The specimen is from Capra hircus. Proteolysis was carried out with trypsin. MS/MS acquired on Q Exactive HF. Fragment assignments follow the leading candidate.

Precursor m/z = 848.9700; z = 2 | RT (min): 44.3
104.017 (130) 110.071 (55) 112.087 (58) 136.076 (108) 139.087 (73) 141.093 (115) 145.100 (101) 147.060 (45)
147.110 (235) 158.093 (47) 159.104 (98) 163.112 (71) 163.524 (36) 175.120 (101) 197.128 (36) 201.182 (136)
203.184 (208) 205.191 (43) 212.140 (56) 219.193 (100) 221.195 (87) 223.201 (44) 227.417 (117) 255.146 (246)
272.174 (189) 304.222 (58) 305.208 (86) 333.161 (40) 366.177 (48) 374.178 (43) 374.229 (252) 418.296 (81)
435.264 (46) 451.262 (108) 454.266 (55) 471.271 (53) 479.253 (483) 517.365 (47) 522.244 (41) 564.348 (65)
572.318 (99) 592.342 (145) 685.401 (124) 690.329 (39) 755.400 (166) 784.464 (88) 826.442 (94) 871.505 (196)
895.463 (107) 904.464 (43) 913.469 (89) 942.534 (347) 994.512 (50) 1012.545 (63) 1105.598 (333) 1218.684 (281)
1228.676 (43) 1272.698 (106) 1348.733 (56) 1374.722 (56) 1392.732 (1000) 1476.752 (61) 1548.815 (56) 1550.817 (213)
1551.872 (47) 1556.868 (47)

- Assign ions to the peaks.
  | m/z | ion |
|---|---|
| 479.25 | b1+ |
| 942.53 | y9+ |
| 1105.60 | y10+ |
| 1218.68 | y11+ |
| 255.15 | y2-NH3+ |
| 871.51 | y8+ |
| 272.17 | y2+ |
| 755.40 | b3+ |
| 592.34 | b2+ |
| 685.40 | y6+ |
| 136.08 | imm. Y |
| 451.26 | a1+ |
| 895.46 | b5-H2O+ |
| 175.12 | y1+ |
| 572.32 | y5+ |
| 826.44 | b4+ |
| 913.47 | b5+ |
| 784.46 | y7+ |
| 564.35 | a2+ |
| 1012.55 | b6+ |
| 112.09 | imm. R-NH3 |
| 471.27 | y4+ |
| 158.09 | y1-NH3+ |

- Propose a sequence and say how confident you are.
  (itraq8)-C(pam)LYASVLTAQPR (high, 90%)

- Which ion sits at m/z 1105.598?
  m/z 1105.598 is identified as y10+, representing the last 10 residues (YASVLTAQPR), charge 1+.

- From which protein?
  Elongation factor 2 (EEF2, A0A452EIR1), residues 728 to 739.

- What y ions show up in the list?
  y1, y2, y4, y5, y6, y7, y8, y9, y10 and y11.

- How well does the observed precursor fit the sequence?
  -1.8 ppm, based on a calculated m/z of 848.9715.